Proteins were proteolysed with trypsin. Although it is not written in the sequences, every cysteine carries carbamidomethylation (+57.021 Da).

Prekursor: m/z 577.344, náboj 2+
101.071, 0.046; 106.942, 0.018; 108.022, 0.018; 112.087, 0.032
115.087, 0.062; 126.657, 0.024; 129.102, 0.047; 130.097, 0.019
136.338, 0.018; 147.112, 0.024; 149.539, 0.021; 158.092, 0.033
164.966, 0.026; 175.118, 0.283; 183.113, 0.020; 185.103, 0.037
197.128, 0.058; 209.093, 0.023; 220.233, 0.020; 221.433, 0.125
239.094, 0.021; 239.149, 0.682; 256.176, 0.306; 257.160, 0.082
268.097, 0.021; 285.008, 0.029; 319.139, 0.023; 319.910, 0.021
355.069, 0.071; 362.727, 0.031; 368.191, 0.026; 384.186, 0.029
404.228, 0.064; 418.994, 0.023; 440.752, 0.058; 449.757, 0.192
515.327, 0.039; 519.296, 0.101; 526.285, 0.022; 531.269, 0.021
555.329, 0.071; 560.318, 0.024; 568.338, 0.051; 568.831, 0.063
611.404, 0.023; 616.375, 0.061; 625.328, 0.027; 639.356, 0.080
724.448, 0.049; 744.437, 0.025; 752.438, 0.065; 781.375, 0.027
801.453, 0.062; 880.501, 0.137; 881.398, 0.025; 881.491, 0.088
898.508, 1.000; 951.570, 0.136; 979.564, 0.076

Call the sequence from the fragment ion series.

The precursor appears at m/z 577.344 with charge 2+; its neutral mass is 1152.673 Da.

For the y series, read from the C-terminus and start from water plus a proton (19.018):
y1 175.118: +156.100 = R
y ion 515.327: +340.209 = an open gap
y ion 616.375: +101.048 = T
y ion 744.437: +128.062 = Q
y ion 801.453: +57.016 = G
y ion 898.508: +97.055 = P
Last y ion to whole peptide (MH+): 255.17 = possibly R + V

b series, read from the N-terminus, beginning at a proton (1.007):
b2 256.176: +255.169 = possibly R + V
b ion 639.356: +383.180 = an open gap
b ion 752.438: +113.082 = L/I
b ion 880.501: +128.063 = Q
b ion 979.564: +99.063 = V
Subtract the last b ion from the whole peptide (MH+, less water): 156.11 = R

These steps get as far as [255.169]PGQTLQVR, leaving the gaps open. I and L are not distinguished.

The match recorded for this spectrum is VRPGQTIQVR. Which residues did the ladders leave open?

255.169: VR, 255.170 by calculation
Its calculated mass is 1152.673 Da, and the precursor gives 1152.673.

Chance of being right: 99%
Peak assignments: 175.12: y1; 515.33: y4; 616.38: y5; 744.44: y6; 801.45: y7; 898.51: y8; 449.76: y8++; 256.18: b2; 639.36: b6; 752.44: b7; 880.50: b8; 440.75: b8++; 979.56: b9; 158.09: y1-NH3; 257.16: y2-NH3; 519.30: y9-NH3++; 239.15: b2-NH3; 724.45: a7; 951.57: a9; 568.34: parent-H2O++; 568.83: parent-NH3++; 384.19: int. PGQT; 625.33: int. PGQTIQ; 101.07: immonium Q; 112.09: immonium R-NH3